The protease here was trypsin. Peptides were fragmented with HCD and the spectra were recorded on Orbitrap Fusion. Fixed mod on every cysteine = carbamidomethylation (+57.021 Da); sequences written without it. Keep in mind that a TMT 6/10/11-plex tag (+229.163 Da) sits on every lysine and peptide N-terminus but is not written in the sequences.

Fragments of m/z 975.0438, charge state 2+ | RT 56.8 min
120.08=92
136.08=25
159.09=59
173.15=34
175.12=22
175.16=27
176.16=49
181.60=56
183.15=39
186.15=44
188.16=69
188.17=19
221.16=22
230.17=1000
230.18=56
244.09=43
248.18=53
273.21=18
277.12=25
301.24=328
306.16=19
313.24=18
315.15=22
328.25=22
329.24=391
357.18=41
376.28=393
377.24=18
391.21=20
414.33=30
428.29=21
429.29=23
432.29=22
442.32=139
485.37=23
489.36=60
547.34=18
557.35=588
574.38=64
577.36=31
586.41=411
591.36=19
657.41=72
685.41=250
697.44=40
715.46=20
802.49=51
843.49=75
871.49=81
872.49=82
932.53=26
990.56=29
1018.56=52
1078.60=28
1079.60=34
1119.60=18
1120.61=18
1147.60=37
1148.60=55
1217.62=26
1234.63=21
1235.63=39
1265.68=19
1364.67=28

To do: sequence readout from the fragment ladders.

The precursor ion (m/z 975.0438, charge 2+) has a neutral mass of 1948.073 Da.

The y series goes from the C-terminus, and its starting value is water plus a proton (19.018):
y1 376.28: +357.26 = K(+229.16)
y2 489.36: +113.08 = L/I
y3 586.41: +97.05 = P
y4 715.46: +129.05 = E
y5 802.49: +87.03 = S
y7 1078.60: +276.11 = a gap, perhaps E + F
Gap from the last y ion to MH+: 870.48 = a gap that this step does not resolve

Starting from a proton (1.007), the b series reads from the N-terminus:
b1 329.24: +328.23 = V with the terminal +229.16
b2 442.32: +113.08 = L/I
b3 557.35: +115.03 = D
b4 685.41: +128.06 = Q
b5 871.49: +186.08 = W
b6 1018.56: +147.07 = F
b7 1147.60: +129.04 = E
b8 1234.63: +87.03 = S

Peptide matched to the spectrum: VLDQWFESEPLK, computed mass 1948.071 Da. These steps cannot tell L from I.

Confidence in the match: 0.99
Identified fragments:
mz,ion
230.17,tag ion
557.35,b3
586.41,y3
376.28,y1
329.24,b1
301.24,a1
685.41,b4
442.32,b2
120.08,immonium F
872.49,b5 isotope
871.49,b5
843.49,a5
657.41,a4
489.36,y2
159.09,immonium W
1018.56,b6
802.49,y5
244.09,int DQ
357.18,int LDQ
697.44,y4-H2O
1147.60,b7
1079.60,y7 isotope
414.33,a2
990.56,a6
1078.60,y7
277.12,int FE
315.15,int QW
1234.63,b8
715.46,y4
1120.61,a7 isotope
1119.60,a7